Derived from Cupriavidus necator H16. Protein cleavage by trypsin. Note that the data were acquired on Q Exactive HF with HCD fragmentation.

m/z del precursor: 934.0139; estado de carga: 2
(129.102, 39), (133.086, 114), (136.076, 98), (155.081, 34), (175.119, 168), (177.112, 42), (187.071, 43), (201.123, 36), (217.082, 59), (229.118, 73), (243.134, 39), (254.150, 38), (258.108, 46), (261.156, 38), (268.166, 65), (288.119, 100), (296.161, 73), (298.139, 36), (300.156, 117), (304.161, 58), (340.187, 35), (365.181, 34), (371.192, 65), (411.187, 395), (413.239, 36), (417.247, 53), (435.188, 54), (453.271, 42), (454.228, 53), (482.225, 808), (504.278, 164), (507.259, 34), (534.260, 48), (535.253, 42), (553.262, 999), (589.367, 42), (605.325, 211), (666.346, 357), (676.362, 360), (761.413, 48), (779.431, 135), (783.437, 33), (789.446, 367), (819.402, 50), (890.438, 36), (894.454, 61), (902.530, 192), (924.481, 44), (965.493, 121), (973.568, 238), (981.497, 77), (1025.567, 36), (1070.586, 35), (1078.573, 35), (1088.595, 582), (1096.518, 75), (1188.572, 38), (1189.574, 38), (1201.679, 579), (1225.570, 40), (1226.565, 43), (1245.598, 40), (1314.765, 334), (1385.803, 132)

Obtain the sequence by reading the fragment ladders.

Taking the precursor at m/z 934.0139 with its charge of 2+, we get a neutral mass of 1866.013 Da.

y series, read from the C-terminus, beginning at water plus a proton (19.018):
y1 175.119: +156.101 = R
y2 304.161: +129.042 = E
y3 417.247: +113.086 = L/I
y4 504.278: +87.031 = S
y5 605.325: +101.047 = T
y6 676.362: +71.037 = A
y7 789.446: +113.084 = L/I
y8 902.530: +113.084 = L/I
y9 973.568: +71.038 = A
y10 1088.595: +115.027 = D
y11 1201.679: +113.084 = L/I
y12 1314.765: +113.086 = L/I
y13 1385.803: +71.038 = A
How far from the last y ion to MH+? 481.22 = unidentified residues

From a start of one proton (1.007), the b ions read from the N-terminal end:
b(n) 296.161: +295.154 = unidentified residues
b(n) 411.187: +115.026 = D
b(n) 482.225: +71.038 = A
b(n) 553.262: +71.037 = A
b(n) 666.346: +113.084 = L/I
b(n) 779.431: +113.085 = L/I
b(n) 894.454: +115.023 = D
b(n) 965.493: +71.039 = A
b(n) 1078.573: +113.080 = L/I

Reading, N- to C-terminus: (295.154 Da)DAALLDALLATSLER (unresolved stretches are given as masses). I and L are not distinguished.

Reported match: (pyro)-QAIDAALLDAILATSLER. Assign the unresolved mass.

295.154: (pyro)-QAI, 295.153 by calculation
Its calculated mass is 1866.010 Da, and the precursor gives 1866.013.

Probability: 99%
Peak identities: b6 (553.262); b5 (482.225); y10 (1088.595); y11 (1201.679); b4 (411.187); y7 (789.446); y6 (676.362); b7 (666.346); y12 (1314.765); y9 (973.568); y5 (605.325); y8 (902.530); y1 (175.119); y4 (504.278); b8 (779.431); y13 (1385.803); b10 (965.493); int(AID) (300.156); int(ID) (229.118); b3 (296.161); a3 (268.166); int(AIDA) (371.192); b9 (894.454); y2 (304.161); a5 (454.228); y3 (417.247); b8-H2O (761.413); int(DAA) (258.108); int(DA) (187.071); b6-H2O (535.253); int(LE) (243.134); int(SL) (201.123); int(ALLD) (413.239); b11 (1078.573); y10-H2O (1070.586); a2 (155.081)